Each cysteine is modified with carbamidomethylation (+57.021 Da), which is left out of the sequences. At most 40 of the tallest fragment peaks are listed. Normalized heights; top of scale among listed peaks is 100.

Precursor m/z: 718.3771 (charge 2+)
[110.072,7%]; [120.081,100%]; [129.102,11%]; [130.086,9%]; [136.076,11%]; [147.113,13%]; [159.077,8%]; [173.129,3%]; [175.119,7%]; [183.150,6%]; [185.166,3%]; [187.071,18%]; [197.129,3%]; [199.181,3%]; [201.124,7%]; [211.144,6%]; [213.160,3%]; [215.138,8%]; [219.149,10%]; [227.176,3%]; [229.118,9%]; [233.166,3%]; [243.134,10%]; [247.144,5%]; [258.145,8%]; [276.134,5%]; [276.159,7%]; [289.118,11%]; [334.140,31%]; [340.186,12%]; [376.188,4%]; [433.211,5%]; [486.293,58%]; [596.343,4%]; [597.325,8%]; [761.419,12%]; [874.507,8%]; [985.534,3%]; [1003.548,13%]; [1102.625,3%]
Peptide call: N(+0.98)AFVEIFQPLEK 98%
PTMs: deamidation on N1
Calculated mass: 1434.7395 Da
Precursor mass error: +0.1 ppm
Share of listed intensity explained: 87%
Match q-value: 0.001
Order not shown by the fragments: N1-A2, F7-Q8, P9-L10
Assigned peaks:
120.081 → imm(F)
129.102 → y1-H2O
130.086 → y1-NH3
147.113 → y1
159.077 → a2
183.150 → internal PL-CO
187.071 → b2
201.124 → internal VE-CO
211.144 → internal PL
215.138 → internal EI-CO
219.149 → internal FV-CO
229.118 → internal VE
243.134 → internal EI
247.144 → internal FV
258.145 → y2-H2O
276.134 → internal FQ
276.159 → y2
334.140 → b3
340.186 → internal PLE
376.188 → internal FVE
433.211 → b4
486.293 → y4
596.343 → y5-H2O
597.325 → y5-NH3
761.419 → y6
874.507 → y7
985.534 → y8-H2O
1003.548 → y8
1102.625 → y9

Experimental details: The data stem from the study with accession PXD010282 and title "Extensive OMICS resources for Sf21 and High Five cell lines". Organisms in this study: Spodoptera frugiperda and Trichoplusia ni. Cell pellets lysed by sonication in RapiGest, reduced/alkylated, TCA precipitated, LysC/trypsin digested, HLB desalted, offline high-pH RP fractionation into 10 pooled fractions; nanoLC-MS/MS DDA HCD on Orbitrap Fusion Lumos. Conditions of this sample: strain: Sf21; material: cells; extract: tryptic peptides, high pH reversed-phase prefractionated; method: MaxQuant Andromeda peak list, HCD FTMS. The digest was prepared with trypsin. Multiply charged fragments may be listed at their singly charged m/z, since the data were charge-deconvoluted.